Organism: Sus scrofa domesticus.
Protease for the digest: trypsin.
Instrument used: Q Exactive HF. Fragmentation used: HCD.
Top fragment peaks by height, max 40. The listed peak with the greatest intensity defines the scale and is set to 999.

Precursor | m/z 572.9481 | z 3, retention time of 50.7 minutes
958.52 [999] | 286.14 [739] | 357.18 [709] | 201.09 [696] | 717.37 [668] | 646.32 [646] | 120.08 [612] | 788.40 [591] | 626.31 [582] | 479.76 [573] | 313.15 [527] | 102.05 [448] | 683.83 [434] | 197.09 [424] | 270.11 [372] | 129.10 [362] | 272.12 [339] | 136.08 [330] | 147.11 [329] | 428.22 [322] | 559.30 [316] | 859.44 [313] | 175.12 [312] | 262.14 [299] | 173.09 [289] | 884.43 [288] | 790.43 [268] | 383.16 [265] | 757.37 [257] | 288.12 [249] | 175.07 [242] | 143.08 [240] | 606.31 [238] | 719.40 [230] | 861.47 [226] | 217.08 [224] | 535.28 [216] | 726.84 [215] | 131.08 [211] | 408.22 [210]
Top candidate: ASEAEAAEPAALTKDDK
Confidence: secure, 99%
Modifications: none
Molecular formula: C71H117N19O30
Theoretical neutral mass: 1715.8214 Da
Mass error: +0.6 ppm
Matched intensity: 34%
Bond coverage: 8 of 16
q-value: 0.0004
Protein: Brain abundant membrane attached signal protein 1 (BASP1, A0A8D0PSH7)
Position in protein: 126-142
Organism: Sus scrofa
Matched peaks: imm E at 102.05, y1-H2O at 129.10, a2 at 131.08, y1 at 147.11, y2 at 262.14, b3-H2O at 270.11, int. AEA at 272.12, b3 at 288.12, y9²⁺ at 479.76, y10-H2O²⁺ at 535.28, y5 at 606.31, y6 at 719.40, y7 at 790.43, y8 at 861.47, y9 at 958.52